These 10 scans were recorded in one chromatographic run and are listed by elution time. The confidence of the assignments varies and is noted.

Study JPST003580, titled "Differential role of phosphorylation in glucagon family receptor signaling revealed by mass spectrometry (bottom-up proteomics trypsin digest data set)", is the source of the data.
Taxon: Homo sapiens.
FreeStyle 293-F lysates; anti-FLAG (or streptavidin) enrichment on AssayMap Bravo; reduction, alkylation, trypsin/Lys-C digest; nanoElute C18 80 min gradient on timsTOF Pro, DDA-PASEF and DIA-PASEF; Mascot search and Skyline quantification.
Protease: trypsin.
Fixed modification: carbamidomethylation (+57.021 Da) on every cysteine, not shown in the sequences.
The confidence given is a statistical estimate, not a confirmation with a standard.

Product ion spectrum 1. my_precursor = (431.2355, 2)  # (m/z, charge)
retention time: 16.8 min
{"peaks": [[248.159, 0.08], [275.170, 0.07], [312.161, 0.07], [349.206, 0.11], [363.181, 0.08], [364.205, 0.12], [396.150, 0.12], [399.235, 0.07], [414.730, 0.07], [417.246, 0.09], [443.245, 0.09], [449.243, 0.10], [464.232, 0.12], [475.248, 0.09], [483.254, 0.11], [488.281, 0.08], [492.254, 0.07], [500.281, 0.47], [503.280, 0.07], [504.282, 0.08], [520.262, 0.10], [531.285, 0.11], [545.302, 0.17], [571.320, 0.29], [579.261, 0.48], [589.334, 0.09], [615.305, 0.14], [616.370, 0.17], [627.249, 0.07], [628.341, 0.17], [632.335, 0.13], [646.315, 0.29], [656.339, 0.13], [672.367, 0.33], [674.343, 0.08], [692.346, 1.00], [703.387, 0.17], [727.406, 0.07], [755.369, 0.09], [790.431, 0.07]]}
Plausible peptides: {"ASSLEVQK": "highly likely"}
Elemental formula: C36H64N10O14; Share of listed intensity explained: 9%; Neutral mass: 860.456 Da
Peak assignments:
m/z 275.17: y2
m/z 503.28: y4
m/z 616.37: y5
m/z 703.39: y6
m/z 790.43: y7

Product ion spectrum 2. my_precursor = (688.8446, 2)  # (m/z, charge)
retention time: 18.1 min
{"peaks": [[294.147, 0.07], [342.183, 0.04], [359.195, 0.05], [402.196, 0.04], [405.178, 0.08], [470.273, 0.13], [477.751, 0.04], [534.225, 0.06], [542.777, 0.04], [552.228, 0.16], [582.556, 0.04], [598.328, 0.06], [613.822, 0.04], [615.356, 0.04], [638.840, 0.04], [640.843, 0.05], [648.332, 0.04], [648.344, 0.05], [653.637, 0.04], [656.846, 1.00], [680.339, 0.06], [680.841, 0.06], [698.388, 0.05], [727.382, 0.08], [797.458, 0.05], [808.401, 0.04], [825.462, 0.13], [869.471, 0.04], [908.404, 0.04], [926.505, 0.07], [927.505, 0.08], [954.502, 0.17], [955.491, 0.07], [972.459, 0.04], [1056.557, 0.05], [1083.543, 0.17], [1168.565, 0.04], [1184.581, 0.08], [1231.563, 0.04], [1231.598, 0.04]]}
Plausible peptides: {"RALEQQVEEM[Oxidation]K": "almost certain"}
Elemental formula: C56H97N17O21S; Share of listed intensity explained: 71%; Neutral mass: 1375.675 Da
Peak assignments:
m/z 294.15: y2
m/z 552.23: y4
m/z 470.27: b4
m/z 598.33: b5
m/z 825.46: b7
m/z 954.50: b8
m/z 477.75: b8²⁺
m/z 1083.54: b9
m/z 359.20: y3-CH4SO
m/z 405.18: y3-H2O
m/z 534.23: y4-H2O
m/z 972.46: y8-CH4SO
m/z 797.46: a7
m/z 926.51: a8
m/z 656.85: parent-CH4SO²⁺
m/z 680.34: parent-NH3²⁺
m/z 680.84: parent-NH3²⁺ isotope
m/z 927.51: a8 isotope

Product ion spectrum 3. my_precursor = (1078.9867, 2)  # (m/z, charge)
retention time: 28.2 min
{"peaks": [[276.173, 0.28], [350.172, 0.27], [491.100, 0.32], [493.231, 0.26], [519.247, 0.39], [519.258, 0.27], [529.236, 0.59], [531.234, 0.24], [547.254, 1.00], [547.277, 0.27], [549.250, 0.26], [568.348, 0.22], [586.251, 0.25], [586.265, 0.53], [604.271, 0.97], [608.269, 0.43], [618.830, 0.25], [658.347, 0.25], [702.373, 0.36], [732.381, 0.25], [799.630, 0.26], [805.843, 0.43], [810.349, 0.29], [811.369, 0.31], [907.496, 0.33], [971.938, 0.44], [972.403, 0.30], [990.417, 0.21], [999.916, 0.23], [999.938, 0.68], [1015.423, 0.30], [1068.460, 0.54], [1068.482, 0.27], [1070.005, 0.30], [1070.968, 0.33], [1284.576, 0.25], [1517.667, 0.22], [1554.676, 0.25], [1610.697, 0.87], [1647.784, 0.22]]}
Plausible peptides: {"TGGPAYGPSSDVSTASETESEK": "about even"}
Neutral mass: 2155.959 Da
Peak assignments:
m/z 1068.46: y10
m/z 1610.70: y16
m/z 805.84: y16²⁺
m/z 999.94: y20²⁺
m/z 547.25: b6
m/z 604.27: b7
m/z 990.42: b11
m/z 529.24: b6-H2O
m/z 586.27: b7-H2O
m/z 972.40: b11-H2O
m/z 519.26: a6

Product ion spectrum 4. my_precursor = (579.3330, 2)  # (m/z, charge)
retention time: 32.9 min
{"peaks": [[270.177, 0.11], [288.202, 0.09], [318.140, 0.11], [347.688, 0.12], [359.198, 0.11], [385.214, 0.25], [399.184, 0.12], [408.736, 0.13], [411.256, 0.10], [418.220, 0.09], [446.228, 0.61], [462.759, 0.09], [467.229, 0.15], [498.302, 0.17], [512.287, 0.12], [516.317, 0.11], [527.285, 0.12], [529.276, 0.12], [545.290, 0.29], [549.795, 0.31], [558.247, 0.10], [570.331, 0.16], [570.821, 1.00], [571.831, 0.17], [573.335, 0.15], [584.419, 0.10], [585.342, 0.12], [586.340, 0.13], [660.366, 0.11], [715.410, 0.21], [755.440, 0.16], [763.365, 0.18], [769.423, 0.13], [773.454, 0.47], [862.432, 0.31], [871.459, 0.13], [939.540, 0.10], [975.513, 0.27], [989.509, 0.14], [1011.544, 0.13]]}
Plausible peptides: {"RIDISPSTLR": "almost certain"}
Elemental formula: C49H88N16O16; Share of listed intensity explained: 39%; Neutral mass: 1156.651 Da
Peak assignments:
m/z 288.20: y2
m/z 573.34: y5
m/z 660.37: y6
m/z 773.45: y7
m/z 385.21: b3
m/z 498.30: b4
m/z 585.34: b5
m/z 769.42: b7
m/z 755.44: y7-H2O
m/z 871.46: y8-NH3
m/z 570.33: parent-H2O²⁺
m/z 570.82: parent-NH3²⁺

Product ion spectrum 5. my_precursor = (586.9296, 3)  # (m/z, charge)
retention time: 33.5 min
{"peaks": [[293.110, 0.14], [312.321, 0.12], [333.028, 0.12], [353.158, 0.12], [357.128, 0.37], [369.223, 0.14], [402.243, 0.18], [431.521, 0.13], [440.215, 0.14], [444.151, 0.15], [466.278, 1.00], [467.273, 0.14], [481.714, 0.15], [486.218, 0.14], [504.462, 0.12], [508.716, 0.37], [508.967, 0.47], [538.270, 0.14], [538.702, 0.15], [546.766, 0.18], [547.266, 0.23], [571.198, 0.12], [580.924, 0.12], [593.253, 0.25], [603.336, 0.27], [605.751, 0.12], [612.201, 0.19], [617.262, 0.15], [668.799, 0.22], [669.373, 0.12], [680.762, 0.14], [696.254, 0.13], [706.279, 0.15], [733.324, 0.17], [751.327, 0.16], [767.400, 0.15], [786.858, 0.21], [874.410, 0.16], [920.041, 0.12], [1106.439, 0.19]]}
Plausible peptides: {"STAYEDYYYHPPPR": "highly likely"}
Elemental formula: C82H107N19O25; Share of listed intensity explained: 27%; Neutral mass: 1757.767 Da
Peak assignments:
m/z 369.22: y3
m/z 466.28: y4
m/z 603.34: y5
m/z 546.77: y8²⁺
m/z 668.80: y10²⁺
m/z 580.92: parent-H2O³⁺
m/z 547.27: y8²⁺ isotope

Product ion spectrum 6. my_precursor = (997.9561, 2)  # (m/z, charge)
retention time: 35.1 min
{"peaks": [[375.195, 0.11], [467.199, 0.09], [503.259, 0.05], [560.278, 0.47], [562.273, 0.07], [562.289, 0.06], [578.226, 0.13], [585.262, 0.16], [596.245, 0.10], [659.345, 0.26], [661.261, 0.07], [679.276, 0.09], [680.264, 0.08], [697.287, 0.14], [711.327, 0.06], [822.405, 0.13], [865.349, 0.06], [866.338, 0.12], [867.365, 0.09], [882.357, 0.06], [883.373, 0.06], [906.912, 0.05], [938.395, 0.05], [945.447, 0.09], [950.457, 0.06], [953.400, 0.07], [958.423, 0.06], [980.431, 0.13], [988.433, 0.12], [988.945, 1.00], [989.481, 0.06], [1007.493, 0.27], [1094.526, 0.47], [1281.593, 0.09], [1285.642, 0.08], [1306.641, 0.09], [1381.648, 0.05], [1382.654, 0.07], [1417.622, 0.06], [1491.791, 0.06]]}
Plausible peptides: no peptide assigned
Neutral mass: 1993.898 Da

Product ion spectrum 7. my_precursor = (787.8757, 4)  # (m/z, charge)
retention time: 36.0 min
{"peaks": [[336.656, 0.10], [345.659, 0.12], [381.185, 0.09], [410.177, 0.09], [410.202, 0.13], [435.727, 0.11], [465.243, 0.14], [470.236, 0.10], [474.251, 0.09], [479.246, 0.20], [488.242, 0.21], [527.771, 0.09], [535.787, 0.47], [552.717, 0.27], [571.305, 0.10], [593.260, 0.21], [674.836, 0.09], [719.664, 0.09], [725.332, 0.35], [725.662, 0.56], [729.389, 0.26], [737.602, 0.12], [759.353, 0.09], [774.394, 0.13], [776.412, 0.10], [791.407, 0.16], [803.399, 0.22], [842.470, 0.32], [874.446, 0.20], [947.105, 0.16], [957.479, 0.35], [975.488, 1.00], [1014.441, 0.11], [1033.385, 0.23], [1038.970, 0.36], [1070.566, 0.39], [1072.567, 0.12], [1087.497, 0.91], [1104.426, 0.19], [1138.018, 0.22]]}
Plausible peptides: {"SPHSPSPIATPPSQSSSCSDAPMLSTVHSAK": "highly likely"}
Elemental formula: C131H210N38O48S2; Share of listed intensity explained: 73%; Neutral mass: 3147.474 Da
Peak assignments:
m/z 729.39: y7
m/z 842.47: y8
m/z 1070.57: y10
m/z 535.79: y10²⁺
m/z 571.31: y11²⁺
m/z 1038.97: y20²⁺
m/z 1087.50: y21²⁺
m/z 725.33: y21³⁺
m/z 1138.02: y22²⁺
m/z 593.26: b6
m/z 345.66: b7²⁺
m/z 803.40: b8
m/z 874.45: b9
m/z 975.49: b10
m/z 488.24: b10²⁺
m/z 336.66: b7-H2O²⁺
m/z 957.48: b10-H2O
m/z 479.25: b10-H2O²⁺
m/z 527.77: b11-H2O²⁺
m/z 410.20: internal-PPSQ
m/z 725.66: y21³⁺ isotope

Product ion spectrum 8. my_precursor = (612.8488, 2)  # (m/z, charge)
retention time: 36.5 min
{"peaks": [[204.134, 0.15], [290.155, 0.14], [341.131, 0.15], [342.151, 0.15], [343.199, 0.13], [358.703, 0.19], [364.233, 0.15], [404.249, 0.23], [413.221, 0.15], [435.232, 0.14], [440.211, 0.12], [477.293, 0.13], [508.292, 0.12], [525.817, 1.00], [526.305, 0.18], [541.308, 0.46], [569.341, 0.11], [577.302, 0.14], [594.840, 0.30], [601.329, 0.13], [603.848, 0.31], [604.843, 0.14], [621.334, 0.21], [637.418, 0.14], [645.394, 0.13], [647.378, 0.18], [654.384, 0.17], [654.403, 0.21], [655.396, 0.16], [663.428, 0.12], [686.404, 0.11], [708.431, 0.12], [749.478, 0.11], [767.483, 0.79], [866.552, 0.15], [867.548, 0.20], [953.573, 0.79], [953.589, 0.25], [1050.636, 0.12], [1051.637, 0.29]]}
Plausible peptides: {"SSPSVLIHSLGK": "almost certain"}
Elemental formula: C54H93N15O17; Share of listed intensity explained: 53%; Neutral mass: 1223.683 Da
Peak assignments:
m/z 204.13: y2
m/z 404.25: y4
m/z 541.31: y5
m/z 654.38: y6
m/z 767.48: y7
m/z 866.55: y8
m/z 953.57: y9
m/z 477.29: y9²⁺
m/z 1050.64: y10
m/z 525.82: y10²⁺
m/z 569.34: y11²⁺
m/z 749.48: y7-H2O
m/z 440.21: b5-H2O
m/z 603.85: parent-H2O²⁺
m/z 364.23: internal-LIH

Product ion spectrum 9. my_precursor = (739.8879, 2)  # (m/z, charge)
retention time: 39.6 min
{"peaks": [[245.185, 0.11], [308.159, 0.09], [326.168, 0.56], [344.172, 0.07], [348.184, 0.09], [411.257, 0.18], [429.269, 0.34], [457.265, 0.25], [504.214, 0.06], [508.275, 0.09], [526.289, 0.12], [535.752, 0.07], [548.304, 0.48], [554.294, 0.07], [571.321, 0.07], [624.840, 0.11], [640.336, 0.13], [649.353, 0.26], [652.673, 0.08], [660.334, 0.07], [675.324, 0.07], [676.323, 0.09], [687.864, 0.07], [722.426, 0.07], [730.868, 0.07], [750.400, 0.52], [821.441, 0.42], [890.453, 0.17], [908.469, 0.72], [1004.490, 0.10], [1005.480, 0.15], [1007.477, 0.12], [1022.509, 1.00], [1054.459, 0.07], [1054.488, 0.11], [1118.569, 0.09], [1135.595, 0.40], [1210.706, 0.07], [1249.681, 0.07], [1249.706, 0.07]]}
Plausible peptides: {"ETLLNSATTSLNSK": "almost certain"}
Elemental formula: C61H107N17O25; Share of listed intensity explained: 75%; Neutral mass: 1477.761 Da
Peak assignments:
m/z 348.18: y3
m/z 548.30: y5
m/z 649.35: y6
m/z 750.40: y7
m/z 821.44: y8
m/z 908.47: y9
m/z 1022.51: y10
m/z 1135.60: y11
m/z 624.84: y12²⁺
m/z 457.27: b4
m/z 890.45: y9-H2O
m/z 1004.49: y10-H2O
m/z 1005.48: y10-NH3
m/z 1118.57: y11-NH3
m/z 326.17: b3-H2O
m/z 640.34: b6-H2O
m/z 429.27: a4

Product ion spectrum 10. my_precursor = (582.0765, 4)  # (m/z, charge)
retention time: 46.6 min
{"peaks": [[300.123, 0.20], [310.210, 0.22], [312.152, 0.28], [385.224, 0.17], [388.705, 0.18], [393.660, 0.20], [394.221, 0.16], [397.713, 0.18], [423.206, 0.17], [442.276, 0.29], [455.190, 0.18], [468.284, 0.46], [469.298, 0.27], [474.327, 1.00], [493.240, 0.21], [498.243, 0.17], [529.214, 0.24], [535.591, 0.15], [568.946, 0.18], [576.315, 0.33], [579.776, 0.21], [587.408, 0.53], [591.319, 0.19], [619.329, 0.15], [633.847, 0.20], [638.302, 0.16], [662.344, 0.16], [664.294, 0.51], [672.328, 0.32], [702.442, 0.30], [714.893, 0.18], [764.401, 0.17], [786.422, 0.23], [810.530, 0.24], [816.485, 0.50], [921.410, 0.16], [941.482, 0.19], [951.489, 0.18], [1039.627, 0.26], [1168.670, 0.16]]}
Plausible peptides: {"VFKNSKYNSLTINNDITLLK": "highly likely"}
Elemental formula: C105H173N27O32; Share of listed intensity explained: 30%; Neutral mass: 2324.277 Da
Peak assignments:
m/z 474.33: y4
m/z 587.41: y5
m/z 702.44: y6
m/z 816.49: y7
m/z 576.32: b5
m/z 591.32: b10²⁺
m/z 493.24: internal-NSKY